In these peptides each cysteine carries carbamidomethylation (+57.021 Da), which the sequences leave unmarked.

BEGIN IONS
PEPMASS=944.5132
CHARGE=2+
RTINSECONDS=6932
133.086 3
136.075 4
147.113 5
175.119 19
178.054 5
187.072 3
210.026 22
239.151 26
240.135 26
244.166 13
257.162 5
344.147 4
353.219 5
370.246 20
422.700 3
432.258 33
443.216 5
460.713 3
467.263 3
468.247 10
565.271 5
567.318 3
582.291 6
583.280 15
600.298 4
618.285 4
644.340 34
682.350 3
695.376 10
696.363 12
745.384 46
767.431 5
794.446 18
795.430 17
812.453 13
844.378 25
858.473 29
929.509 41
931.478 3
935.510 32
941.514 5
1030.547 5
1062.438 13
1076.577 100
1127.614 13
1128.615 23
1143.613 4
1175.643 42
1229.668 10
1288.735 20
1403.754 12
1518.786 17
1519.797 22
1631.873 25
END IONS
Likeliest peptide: QKIDDLVFAITPDASVR
Match confidence: confident
Backbone bonds with an ion: 12 of 16 | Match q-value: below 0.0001 | Neutral mass: 1887.012 Da | Order not fixed by the main ion series: Q1-K2, P12-D13, A14-V16
Ions assigned: y1 175.12 | y4 432.26 | y6 644.34 | y7 745.38 | y8 858.47 | y9 929.51 | y10 1076.58 | y11 1175.64 | y12 1288.74 | y13 1403.75 | y14 1518.79 | y15 1631.87 | b2 257.16 | b3 370.25 | b5 600.30 | b7 812.45 | b9 1030.55 | b2-H2O 239.15 | b2-NH3 240.14 | b3-NH3 353.22 | b4-H2O 467.26 | b4-NH3 468.25 | b5-H2O 582.29 | b5-NH3 583.28 | b6-H2O 695.38 | b6-NH3 696.36 | b7-H2O 794.45 | b7-NH3 795.43 | b8-H2O 941.51 | prec-H2O 2+ 935.51 | internal DA 187.07 | internal IDD 344.15 | internal DDLV 443.22 | y14 13C 1519.80

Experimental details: Peptides were produced with trypsin as the protease. The mass spectrometer used for acquisition was Q Exactive.